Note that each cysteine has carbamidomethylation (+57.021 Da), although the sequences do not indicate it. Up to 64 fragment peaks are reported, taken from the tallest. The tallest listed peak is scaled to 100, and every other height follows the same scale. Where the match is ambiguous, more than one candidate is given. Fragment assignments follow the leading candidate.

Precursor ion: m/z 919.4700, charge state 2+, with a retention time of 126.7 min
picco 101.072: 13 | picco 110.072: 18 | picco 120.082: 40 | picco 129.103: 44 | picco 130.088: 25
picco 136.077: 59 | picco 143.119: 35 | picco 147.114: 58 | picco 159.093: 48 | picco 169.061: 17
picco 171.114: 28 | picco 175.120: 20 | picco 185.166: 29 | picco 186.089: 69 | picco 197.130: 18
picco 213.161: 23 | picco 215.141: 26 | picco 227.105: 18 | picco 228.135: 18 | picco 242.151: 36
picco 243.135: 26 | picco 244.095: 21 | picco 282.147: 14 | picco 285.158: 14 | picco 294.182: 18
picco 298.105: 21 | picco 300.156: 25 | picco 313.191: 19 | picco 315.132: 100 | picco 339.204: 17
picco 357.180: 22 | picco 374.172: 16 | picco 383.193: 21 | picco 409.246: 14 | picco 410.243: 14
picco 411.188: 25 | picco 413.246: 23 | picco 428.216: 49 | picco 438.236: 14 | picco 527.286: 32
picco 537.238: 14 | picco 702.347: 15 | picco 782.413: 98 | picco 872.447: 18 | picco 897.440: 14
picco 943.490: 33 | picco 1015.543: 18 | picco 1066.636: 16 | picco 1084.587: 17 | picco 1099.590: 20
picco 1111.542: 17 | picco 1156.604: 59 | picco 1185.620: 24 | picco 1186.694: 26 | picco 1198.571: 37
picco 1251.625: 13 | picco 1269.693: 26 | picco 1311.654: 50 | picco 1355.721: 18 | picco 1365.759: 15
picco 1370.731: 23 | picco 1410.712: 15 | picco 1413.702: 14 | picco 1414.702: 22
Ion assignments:
- y1, 147.114
- y3, 409.246
- y6, 782.413
- y7, 897.440
- y9, 1111.542
- y10, 1198.571
- y11, 1311.654
- y12, 1410.712
- b2, 186.089
- b3, 315.132
- b4, 428.216
- b5, 527.286
- y1-H2O, 129.103
- y1-NH3, 130.088
- b2-NH3, 169.061
- b3-NH3, 298.105
- b4-NH3, 411.188
- internal LV-CO, 185.166
- internal LV, 213.161
- internal EL-CO, 215.141
- internal PE, 227.105
- internal EL, 243.135
- internal NE, 244.095
- internal NEL, 357.180
- internal PEF, 374.172
- internal PEFY, 537.238
- F immonium, 120.082
- Y immonium, 136.077
Candidates, best first:
1. ANELVLSDVDPEFYVK [99%]
Mods: none | Elemental formula: C84H128N18O28 | Monoisotopic mass: 1836.9145 Da | Explained intensity: 55% | Cleavages seen: 10 of 15 | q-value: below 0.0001 | Protein match: DNA-directed RNA polymerase subunit beta (CAALFM_CR05550CA, Q59M52) | Position in protein: 76-91 | Precursor neutral mass: 1836.925 Da | Residues the ladder does not order: A1-N2, D8-V9, P11-F13, Y14-V15

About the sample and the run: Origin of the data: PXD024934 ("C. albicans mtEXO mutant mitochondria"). Taxon: Candida albicans. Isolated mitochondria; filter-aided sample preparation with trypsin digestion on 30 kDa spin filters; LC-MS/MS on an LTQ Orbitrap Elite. Sample details: material: isolated mitochondria; extract: FASP trypsin digest. The digest was prepared with trypsin. How were the spectra acquired? On LTQ Orbitrap Elite, using HCD.